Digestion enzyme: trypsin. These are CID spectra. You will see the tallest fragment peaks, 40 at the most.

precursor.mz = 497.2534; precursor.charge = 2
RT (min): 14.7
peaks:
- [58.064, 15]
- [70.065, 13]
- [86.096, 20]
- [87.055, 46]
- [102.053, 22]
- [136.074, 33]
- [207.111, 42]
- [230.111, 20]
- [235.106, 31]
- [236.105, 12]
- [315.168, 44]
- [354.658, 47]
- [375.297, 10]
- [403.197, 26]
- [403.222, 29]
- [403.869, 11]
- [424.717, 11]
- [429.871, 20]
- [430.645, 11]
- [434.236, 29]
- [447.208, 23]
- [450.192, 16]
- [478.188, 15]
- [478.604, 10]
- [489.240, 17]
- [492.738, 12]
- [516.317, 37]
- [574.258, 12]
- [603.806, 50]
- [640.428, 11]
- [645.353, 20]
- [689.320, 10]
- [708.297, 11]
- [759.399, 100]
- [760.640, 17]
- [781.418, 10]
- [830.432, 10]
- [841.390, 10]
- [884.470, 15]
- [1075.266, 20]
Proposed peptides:
1. YANELLDR [0.99]
PTMs: none
Elemental formula: C43H68N12O15
Calculated mass: 992.4927 Da
Precursor neutral mass: 992.492 Da
Labelled peaks:
86.10	immonium L/I
87.06	immonium N
102.05	immonium E
136.07	immonium Y
207.11	a2
235.11	b2
403.22	y3
478.19	b4
516.32	y4
574.26	b5-NH3
645.35	y5
759.40	y6
830.43	y7